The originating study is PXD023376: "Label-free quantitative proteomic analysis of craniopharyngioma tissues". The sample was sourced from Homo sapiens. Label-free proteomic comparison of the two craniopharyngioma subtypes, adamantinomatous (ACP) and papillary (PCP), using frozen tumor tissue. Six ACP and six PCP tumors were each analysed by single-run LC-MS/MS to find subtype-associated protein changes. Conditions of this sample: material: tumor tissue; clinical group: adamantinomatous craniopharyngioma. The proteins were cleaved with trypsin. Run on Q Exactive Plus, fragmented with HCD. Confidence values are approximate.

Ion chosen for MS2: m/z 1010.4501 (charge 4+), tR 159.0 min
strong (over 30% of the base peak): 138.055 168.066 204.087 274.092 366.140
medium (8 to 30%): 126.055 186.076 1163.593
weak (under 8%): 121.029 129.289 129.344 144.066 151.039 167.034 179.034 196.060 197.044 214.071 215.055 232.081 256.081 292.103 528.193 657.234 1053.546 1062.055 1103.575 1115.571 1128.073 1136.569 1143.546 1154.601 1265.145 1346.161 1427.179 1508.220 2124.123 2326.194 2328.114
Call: no confident match
Measured neutral mass: 4037.771 Da